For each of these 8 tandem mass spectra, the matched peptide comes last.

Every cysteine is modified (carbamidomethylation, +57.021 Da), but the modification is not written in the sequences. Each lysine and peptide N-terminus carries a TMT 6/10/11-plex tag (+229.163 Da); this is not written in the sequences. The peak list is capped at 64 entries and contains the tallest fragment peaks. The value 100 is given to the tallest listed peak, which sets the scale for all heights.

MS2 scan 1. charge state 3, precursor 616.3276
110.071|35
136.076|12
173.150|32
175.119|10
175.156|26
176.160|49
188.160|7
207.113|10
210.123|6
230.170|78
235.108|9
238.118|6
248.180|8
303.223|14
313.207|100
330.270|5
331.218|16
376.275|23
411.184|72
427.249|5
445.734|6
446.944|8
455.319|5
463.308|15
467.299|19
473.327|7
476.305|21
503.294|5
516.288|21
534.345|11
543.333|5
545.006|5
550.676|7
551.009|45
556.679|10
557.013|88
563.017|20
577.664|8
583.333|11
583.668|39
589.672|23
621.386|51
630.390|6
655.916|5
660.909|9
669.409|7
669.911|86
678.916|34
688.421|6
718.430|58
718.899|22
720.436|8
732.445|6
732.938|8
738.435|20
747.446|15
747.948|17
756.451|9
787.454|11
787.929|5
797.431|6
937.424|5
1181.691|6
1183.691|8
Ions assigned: y1 376.275, y2 463.308, y3 534.345, y5 718.430, y9++ 718.899, b1 411.184, y6-H3PO4 787.454, y9-H3PO4++ 669.911, b5-H3PO4++ 516.288, p-H3PO4+++ 583.668, tag ion 230.170
Rank 1: T[Phospho]PPKS[Phospho]PSASK
Confidence: 99%
Formula: C67[13C]12H136N15[15N]3O27P2; Monoisotopic mass: 1845.9611 Da; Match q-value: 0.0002; Residues the ladder does not order: P2-S5, P6-S7

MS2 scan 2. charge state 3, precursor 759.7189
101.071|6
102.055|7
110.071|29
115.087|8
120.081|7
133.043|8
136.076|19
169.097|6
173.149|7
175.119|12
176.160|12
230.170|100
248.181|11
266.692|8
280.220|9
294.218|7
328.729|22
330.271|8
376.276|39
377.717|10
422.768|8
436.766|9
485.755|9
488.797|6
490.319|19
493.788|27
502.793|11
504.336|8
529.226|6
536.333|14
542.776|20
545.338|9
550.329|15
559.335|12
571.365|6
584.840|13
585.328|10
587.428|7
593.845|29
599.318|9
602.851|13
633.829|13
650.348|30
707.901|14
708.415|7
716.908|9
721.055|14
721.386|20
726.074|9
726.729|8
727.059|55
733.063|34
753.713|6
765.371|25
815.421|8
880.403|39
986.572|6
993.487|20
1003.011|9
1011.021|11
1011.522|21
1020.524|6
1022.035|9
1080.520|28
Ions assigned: y1 376.276, y2 490.319, y3 650.348, y4 765.371, y5 880.403, y6 993.487, y7 1080.520, b1 587.428, b1++ 294.218, b2++ 377.717, b4++ 485.755, b5++ 542.776, b6++ 599.318, b2-H3PO4++ 328.729, b4-H3PO4++ 436.766, b5-H3PO4 986.572, b5-H3PO4++ 493.788, b6-H3PO4++ 550.329, b7-H3PO4++ 593.845, b7-H2O++ 633.829, b9-H3PO4++ 707.901, p-H3PO4+++ 727.059, p-H2O+++ 753.713, Imm-E 102.055, Imm-C(cam) 133.043, tag ion 230.170
Rank 1: KS[Phospho]SENLSLDDCNK
Confidence: 98%
Formula: C83[13C]12H161N21[15N]3O35PS; Monoisotopic mass: 2276.1328 Da; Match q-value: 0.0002; Residues the ladder does not order: S3-E4

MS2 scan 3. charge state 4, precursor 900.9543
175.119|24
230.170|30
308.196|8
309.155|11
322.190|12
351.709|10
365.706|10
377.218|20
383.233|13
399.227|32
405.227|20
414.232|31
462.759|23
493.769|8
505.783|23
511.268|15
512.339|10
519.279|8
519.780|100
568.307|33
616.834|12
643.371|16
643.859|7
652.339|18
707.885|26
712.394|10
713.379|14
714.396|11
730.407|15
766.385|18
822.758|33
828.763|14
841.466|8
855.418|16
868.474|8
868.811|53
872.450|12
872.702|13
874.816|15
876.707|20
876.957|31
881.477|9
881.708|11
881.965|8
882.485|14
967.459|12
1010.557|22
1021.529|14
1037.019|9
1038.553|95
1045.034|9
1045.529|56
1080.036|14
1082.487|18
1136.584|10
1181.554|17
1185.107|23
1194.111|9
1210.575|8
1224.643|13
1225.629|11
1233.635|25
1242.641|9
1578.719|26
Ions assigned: y1 175.119, y5 652.339, y6 766.385, y8 967.459, y17++ 1045.034, b3 643.371, b3++ 322.190, b4 730.407, b4++ 365.706, b5++ 414.232, b6++ 462.759, b7 1038.553, b7++ 519.780, b8++ 568.307, b9++ 616.834, b4-H2O 712.394, b4-NH3 713.379, b5-H2O++ 405.227, b7-NH3 1021.529, b7-NH3++ 511.268, b11-H3PO4++ 707.885, a7 1010.557, int PPI 308.196, int PPN 309.155, int PGK 512.339, tag ion 230.170
Rank 1: RQESPPNPPIS[Phospho]PGKPANDVNSNNNVTYR
Confidence: 90%
Formula: C145[13C]8H245N44[15N]2O52P; Monoisotopic mass: 3599.7888 Da; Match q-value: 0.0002; Residues the ladder does not order: R1-E3, I10-S11, P12-N20, S21-N22, N24-Y27

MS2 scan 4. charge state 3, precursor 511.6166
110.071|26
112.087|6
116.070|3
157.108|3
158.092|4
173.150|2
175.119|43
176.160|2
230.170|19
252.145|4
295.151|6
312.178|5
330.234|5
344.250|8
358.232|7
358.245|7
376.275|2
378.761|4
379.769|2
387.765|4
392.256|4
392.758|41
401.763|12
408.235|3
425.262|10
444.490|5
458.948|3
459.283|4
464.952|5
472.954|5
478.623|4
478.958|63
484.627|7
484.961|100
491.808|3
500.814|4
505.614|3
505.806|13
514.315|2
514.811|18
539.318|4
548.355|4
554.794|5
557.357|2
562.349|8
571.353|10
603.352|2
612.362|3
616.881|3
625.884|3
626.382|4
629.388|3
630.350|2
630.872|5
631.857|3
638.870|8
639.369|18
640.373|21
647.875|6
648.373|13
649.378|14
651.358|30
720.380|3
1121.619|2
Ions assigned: y1 175.119, y2 312.178, y3 425.262, y5 651.358, b1 358.232, b2++ 358.245, b5++ 554.794, y1-H2O 157.108, y1-NH3 158.092, y2-NH3 295.151, y3-NH3 408.235, y6-H3PO4 720.380, y7-H3PO4++ 539.318, b3-H3PO4++ 392.758, b5-H3PO4++ 505.806, b6-H3PO4++ 562.349, b7-H3PO4++ 630.872, a1 330.234, p-H3PO4+++ 478.958, p-H2O+++ 505.614, Imm-H 110.071, Imm-R-NH3 112.087, tag ion 230.170
Rank 1: QKS[Phospho]PEIHR
Confidence: 99%
Formula: C58[13C]8H112N17[15N]2O20P; Monoisotopic mass: 1531.8278 Da; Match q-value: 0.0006; Residues the ladder does not order: P4-E5

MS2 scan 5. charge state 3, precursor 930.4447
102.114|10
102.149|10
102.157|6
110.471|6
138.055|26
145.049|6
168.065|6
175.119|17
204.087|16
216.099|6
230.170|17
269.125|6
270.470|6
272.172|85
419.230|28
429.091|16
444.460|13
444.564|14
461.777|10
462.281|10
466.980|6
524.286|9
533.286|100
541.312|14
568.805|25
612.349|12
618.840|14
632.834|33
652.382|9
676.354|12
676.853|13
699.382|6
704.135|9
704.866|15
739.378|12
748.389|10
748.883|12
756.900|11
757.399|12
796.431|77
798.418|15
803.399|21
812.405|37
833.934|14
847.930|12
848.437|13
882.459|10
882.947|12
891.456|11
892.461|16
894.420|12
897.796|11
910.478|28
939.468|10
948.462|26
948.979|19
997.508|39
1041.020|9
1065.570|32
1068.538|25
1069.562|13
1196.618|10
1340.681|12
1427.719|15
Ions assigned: y1 175.119, y2 272.172, y8 894.420, b3 652.382, b5++ 419.230, b7 1065.570, b7++ 533.286, b8++ 568.805, b9++ 632.834, b10++ 676.354, b11++ 704.866, b12++ 748.389, b13++ 812.405, b14++ 847.930, b15++ 891.456, b16++ 948.462, y5-H3PO4 541.312, y6-H3PO4 612.349, y7-H3PO4 699.382, y8-H3PO4 796.431, y9-H3PO4 910.478, y10-H3PO4 997.508, y11-H3PO4 1068.538, y12-H3PO4 1196.618, y14-H3PO4 1340.681, b7-H2O++ 524.286, b12-H2O++ 739.378, b13-H2O++ 803.399, b16-H2O++ 939.468, p-H3PO4+++ 897.796, int QS 216.099, tag ion 230.170, b10++ isotope 676.853, b14++ isotope 848.437
Rank 1: REHANIDAQSGSQASNPSATVS[Phospho]PR
Confidence: 95%
Formula: C107[13C]4H183N37[15N]O44P; Monoisotopic mass: 2788.3093 Da; Residues the ladder does not order: R1-H3, A4-N5, I6-D7, P17-S22

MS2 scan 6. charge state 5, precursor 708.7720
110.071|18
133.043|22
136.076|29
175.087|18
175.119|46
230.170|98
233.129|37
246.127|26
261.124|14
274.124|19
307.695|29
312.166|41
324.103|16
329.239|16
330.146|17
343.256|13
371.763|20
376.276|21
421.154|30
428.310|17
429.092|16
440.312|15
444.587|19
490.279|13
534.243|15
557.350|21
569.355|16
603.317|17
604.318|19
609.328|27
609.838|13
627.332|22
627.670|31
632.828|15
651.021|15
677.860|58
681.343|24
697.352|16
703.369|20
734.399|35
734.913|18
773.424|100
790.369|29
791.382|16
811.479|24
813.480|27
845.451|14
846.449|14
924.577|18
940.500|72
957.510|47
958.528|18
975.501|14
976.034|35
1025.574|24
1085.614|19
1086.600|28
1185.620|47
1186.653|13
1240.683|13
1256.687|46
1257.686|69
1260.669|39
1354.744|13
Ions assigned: y1 175.119, y4++ 371.763, y8++ 609.328, y9++ 677.860, y10++ 734.399, y14++ 940.500, y14+++ 627.332, y15+++ 651.021, b1 329.239, b2 428.310, b3 557.350, b5 773.424, b7 957.510, int PYC 421.154, Imm-H 110.071, Imm-C(cam) 133.043, Imm-Y 136.076, tag ion 230.170, y14+++ isotope 627.670
Rank 1: VVETDPSPYCIVAPDTVIHCEGEPIKR
Confidence: 90%
Formula: C150[13C]8H253N37[15N]2O48S2; Monoisotopic mass: 3538.8206 Da; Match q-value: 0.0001; Residues the ladder does not order: T4-D5, P6-S7, P8-V12, P14-V17, C20-E23, P24-K26

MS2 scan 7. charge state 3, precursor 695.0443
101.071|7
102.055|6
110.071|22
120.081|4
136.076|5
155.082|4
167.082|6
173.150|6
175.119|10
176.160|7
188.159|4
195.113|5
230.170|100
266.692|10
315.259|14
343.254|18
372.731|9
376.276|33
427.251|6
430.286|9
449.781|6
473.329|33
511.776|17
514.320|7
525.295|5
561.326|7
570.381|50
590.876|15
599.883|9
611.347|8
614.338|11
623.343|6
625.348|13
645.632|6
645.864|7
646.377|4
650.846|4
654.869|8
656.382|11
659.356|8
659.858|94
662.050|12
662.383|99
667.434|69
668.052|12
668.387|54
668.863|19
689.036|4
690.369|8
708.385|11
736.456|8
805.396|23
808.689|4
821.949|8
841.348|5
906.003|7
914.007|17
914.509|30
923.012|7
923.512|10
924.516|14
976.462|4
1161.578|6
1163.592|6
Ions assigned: y1 376.276, y2 473.329, y3 570.381, y4 667.434, b1 343.254, b2 430.286, b3 561.326, b4 690.369, b5 805.396, b7++ 625.348, y5-H3PO4 736.456, y7-H3PO4++ 590.876, y11-H3PO4++ 821.949, b8-H3PO4++ 659.858, b9-H3PO4++ 708.385, a1 315.259, p-H3PO4+++ 662.383, p-H2O+++ 689.036, int PP 195.113, Imm-E 102.055, tag ion 230.170
Rank 1: LSMEDSKS[Phospho]PPPK
Confidence: 99%
Formula: C80[13C]12H155N17[15N]3O29PS; Monoisotopic mass: 2082.1041 Da; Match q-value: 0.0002; Residues the ladder does not order: S6-K7

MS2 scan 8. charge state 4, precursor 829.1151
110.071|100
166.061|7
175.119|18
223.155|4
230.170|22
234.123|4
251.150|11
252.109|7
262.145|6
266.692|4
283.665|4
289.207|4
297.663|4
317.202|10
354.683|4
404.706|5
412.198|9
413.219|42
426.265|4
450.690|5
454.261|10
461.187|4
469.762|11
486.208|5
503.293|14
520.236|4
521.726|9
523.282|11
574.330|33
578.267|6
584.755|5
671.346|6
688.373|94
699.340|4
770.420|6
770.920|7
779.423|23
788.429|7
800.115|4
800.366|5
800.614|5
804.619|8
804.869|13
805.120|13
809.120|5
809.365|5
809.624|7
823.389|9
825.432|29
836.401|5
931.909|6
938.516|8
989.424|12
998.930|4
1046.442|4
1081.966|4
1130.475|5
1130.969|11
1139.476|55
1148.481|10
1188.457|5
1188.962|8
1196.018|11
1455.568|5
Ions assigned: y1 175.119, y4 503.293, y5 574.330, y6 688.373, y7 825.432, y7++ 413.219, y8 938.516, y8++ 469.762, b1 317.202, b2 454.261, b6++ 461.187, b19++ 1188.457, y6-NH3 671.346, y7-NH3++ 404.706, b3-H3PO4 523.282, b3-H3PO4++ 262.145, b4-H3PO4++ 297.663, b5-H3PO4++ 354.683, b6-H3PO4 823.389, b6-H3PO4++ 412.198, b8-H3PO4++ 520.236, b9-H3PO4++ 584.755, b14-H3PO4++ 931.909, b15-H3PO4++ 989.424, b17-H3PO4++ 1046.442, b18-H3PO4++ 1081.966, b19-H3PO4++ 1139.476, b20-H3PO4++ 1196.018, a1 289.207, a2 426.265, p-H3PO4++++ 804.619, int LH-CO 223.155, int LH 251.150, int HN 252.109, Imm-H 110.071, tag ion 230.170, p-H3PO4++++ isotope 804.869, p-H3PO4++++ 2nd isotope 805.120, b19++ isotope 1188.962
Rank 1: SHS[Phospho]ANDSEEFFREDDGGADLHNATNLR
Confidence: 99%
Formula: C131[13C]4H203N41[15N]O54P; Monoisotopic mass: 3312.4272 Da; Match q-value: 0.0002; Residues the ladder does not order: S3-D6, S7-D19, T24-L26

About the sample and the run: This sample is of Rattus norvegicus origin. Protease used: trypsin. MS used: LTQ Orbitrap Elite.